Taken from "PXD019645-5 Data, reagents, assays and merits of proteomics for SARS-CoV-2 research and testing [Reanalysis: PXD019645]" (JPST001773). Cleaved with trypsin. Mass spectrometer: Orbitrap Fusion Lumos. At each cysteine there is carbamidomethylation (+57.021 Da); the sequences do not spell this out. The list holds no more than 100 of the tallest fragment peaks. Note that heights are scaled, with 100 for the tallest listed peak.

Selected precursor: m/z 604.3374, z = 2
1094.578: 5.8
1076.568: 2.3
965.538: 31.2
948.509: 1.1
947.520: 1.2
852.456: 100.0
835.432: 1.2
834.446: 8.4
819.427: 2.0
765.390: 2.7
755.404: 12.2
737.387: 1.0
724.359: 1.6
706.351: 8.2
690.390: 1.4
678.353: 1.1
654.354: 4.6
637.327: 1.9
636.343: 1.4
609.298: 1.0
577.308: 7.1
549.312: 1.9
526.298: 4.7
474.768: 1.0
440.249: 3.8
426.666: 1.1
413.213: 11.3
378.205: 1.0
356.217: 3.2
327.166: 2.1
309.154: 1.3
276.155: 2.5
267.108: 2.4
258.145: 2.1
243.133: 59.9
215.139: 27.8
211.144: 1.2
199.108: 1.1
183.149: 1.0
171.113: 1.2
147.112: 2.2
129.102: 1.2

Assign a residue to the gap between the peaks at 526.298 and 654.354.
For a gap of 128.056, the match is glutamine (Q), with residue mass 128.059.

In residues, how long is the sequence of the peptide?
It has 10 residues.

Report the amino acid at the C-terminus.
K, that is, lysine.

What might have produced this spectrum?
IELPTQLHEK
Chance of being right: 0.99
Also possible: none in contention

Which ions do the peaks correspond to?
129.10 [y1-H2O]; 147.11 [y1]; 171.11 [int(PT-CO)]; 183.15 [int(LP-CO)]; 199.11 [int(PT)]; 211.14 [int(LP)]; 215.14 [a2]; 243.13 [b2]; 258.15 [y2-H2O]; 267.11 [int(HE)]; 276.16 [y2]; 309.15 [int(PTQ-H2O)]; 327.17 [int(PTQ)]; 356.22 [b3]; 378.21 [y6²⁺]; 413.21 [y3]; 440.25 [int(LPTQ)]; 526.30 [y4]; 577.31 [int(PTQLH)]; 636.34 [y5-H2O]; 637.33 [y5-NH3]; 654.35 [y5]; 706.35 [int(PTQLHE)]; 737.39 [y6-H2O]; 755.40 [y6]; 834.45 [y7-H2O]; 835.43 [y7-NH3]; 852.46 [y7]; 947.52 [y8-H2O]; 948.51 [y8-NH3]; 965.54 [y8]; 1076.57 [y9-H2O]; 1094.58 [y9]